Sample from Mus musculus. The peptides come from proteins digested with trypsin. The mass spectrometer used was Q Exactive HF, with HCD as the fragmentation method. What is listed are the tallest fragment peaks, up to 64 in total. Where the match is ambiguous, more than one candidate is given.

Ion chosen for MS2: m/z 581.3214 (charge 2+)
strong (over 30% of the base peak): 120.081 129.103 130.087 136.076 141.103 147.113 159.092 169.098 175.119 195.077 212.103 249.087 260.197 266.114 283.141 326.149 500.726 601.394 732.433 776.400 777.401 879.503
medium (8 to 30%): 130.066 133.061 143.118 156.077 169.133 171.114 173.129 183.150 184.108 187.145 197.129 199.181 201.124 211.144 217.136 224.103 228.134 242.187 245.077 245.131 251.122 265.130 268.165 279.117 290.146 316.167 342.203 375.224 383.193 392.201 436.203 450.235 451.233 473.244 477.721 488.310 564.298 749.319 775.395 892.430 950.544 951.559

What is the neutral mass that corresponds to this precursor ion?
By the relation M = (m/z − 1.00728) × 2, M is 1160.628 Da.

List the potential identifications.
NPAFMLLDLK
Confidence: 0.99

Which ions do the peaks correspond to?
imm(F)	120.08
y(1)-H2O	129.10
y(1)-NH3	130.09
y(1)	147.11
a(2)	184.11
b(2)-NH3	195.08
b(2)	212.10
y(2)-H2O	242.19
y(2)	260.20
b(3)-H2O	265.13
b(3)-NH3	266.11
b(3)	283.14
internal PAF	316.17
internal LLD	342.20
y(3)	375.22
internal FML	392.20
internal MLLD	473.24
y(4)	488.31
y(5)	601.39
y(6)	732.43
y(7)	879.50
y(8)	950.54

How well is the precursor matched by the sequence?
A theoretical m/z of 581.3205 puts the error at +1.6 ppm.